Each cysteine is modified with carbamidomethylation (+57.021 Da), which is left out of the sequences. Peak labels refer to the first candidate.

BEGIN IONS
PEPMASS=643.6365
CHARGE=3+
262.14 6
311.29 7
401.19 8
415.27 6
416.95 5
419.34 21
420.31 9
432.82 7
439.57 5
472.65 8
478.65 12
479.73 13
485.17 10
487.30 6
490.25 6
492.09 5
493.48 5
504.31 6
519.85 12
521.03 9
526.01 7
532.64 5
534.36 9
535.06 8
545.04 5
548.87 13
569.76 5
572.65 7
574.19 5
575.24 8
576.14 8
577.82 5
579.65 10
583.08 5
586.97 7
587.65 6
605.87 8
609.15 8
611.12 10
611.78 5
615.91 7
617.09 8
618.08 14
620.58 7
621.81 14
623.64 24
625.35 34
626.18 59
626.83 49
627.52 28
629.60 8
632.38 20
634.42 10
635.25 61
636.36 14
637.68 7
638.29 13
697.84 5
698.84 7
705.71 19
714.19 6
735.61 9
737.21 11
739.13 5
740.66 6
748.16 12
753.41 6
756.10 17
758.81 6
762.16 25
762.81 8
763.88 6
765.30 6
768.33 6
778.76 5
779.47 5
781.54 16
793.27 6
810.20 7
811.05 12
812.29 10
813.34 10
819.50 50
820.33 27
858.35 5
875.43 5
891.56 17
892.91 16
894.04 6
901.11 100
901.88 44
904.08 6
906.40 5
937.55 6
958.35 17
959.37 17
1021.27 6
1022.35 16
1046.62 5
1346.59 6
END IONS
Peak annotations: 419.34 y4, 534.36 y5 +D, 705.71 y12^2+, 762.16 y13^2+ +L, 819.50 y14^2+ +D, 901.11 y15^2+ +Y, 634.42 b5, 781.54 b6 +F, 519.85 b8^2+ +KE, 756.10 b12^2+, 632.38 b10-18^2+, 891.56 y8 or b7-18
Best match: KYDLNFKEENNDGSQK
Est. probability: 0.95
Calculated monoisotopic mass: 1927.8912 Da
Intensity explained: 25%
Cleavages seen: 9 of 15
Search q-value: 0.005
Residues the ladder does not order: K7-E8, E9-N11, G13-K16

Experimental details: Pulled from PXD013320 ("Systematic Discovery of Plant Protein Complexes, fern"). Sample source (organism): Ceratopteris richardii. Experimental condition: run type: fraction series; material: frond extract; extract: native extract, size exclusion chromatography. Digestion: trypsin. Instrument of acquisition: Orbitrap Fusion. Fragment m/z values are accurate only to about 0.5.